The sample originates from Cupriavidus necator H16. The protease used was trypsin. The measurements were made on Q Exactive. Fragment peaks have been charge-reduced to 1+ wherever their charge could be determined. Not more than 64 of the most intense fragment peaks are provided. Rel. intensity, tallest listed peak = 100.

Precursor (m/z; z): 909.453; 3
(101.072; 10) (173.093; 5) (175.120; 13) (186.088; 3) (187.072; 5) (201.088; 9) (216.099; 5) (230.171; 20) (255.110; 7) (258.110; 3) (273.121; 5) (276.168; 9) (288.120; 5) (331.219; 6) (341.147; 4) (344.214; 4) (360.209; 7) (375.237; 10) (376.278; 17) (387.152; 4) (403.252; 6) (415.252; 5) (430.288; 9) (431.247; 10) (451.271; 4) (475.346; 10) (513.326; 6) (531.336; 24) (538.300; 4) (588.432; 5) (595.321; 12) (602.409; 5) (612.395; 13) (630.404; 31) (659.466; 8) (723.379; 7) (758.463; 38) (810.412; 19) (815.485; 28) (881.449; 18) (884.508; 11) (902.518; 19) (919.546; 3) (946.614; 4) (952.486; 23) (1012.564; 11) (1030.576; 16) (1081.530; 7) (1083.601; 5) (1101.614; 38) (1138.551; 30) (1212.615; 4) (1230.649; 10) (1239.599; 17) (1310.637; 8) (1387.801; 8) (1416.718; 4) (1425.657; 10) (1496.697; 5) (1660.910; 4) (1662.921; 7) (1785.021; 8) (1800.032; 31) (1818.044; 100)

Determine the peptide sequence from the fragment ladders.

The neutral mass calculated from the precursor m/z 909.453 and charge 3+ is 2725.337 Da.

y fragments, read from the C-terminus, starting with one water and one proton (19.018):
y1 175.120: +156.102 = R
y2 276.168: +101.048 = T
y3 375.237: +99.069 = V
y4 538.300: +163.063 = Y
y5 595.321: +57.021 = G
y6 723.379: +128.058 = Q
y7 810.412: +87.033 = S
y8 881.449: +71.037 = A
y9 952.486: +71.037 = A
y10 1081.530: +129.044 = E
y11 1138.551: +57.021 = G
y12 1239.599: +101.048 = T
y13 1310.637: +71.038 = A
y14 1425.657: +115.020 = D
y15 1496.697: +71.040 = A
Difference between MH+ and the last y ion: 1229.65 = a stretch of undetermined residues

b series read N-terminus first; origin at a proton (1.007):
b1 331.219: +330.212 = T with the terminal +229.16
b2 430.288: +99.069 = V
b3 531.336: +101.048 = T
b4 630.404: +99.068 = V
b5 758.463: +128.059 = Q
b6 815.485: +57.022 = G
b7 902.518: +87.033 = S
b8 1030.576: +128.058 = Q
b9 1101.614: +71.038 = A
b10 1230.649: +129.035 = E
b(n) 1416.718: +186.069 = a gap that could be W, or A + D, or E + G

It matches [TMT6plex]-TVTVQGSQAEADATGEAASQGYVTR, which is 2725.336 Da by calculation.

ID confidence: 0.99
Peak labels: 758.463 [b5] | 1101.614 [b9] | 630.404 [b4] | 1138.551 [y11] | 815.485 [b6] | 531.336 [b3] | 952.486 [y9] | 230.171 [intact tag] | 902.518 [b7] | 810.412 [y7] | 881.449 [y8] | 1239.599 [y12] | 1030.576 [b8] | 612.395 [b4-H2O] | 175.120 [y1] | 595.321 [y5] | 884.508 [b7-H2O] | 1012.564 [b8-H2O] | 1230.649 [b10] | 375.237 [y3] | 101.072 [imm(Q)] | 1425.657 [y14] | 430.288 [b2] | 201.088 [int AE] | 276.168 [y2] | 1310.637 [y13] | 1081.530 [y10] | 723.379 [y6] | 255.110 [int QGS-H2O] | 513.326 [b3-H2O] | 331.219 [b1] | 187.072 [int AD] | 273.121 [int QGS] | 173.093 [int AT] | 1496.697 [y15] | 288.120 [int DAT] | 1083.601 [b9-H2O] | 602.409 [a4] | 216.099 [int SQ] | 1416.718 [b12] | 538.300 [y4] | 387.152 [int AEAD] | 258.110 [int ADA] | 186.088 [int QG]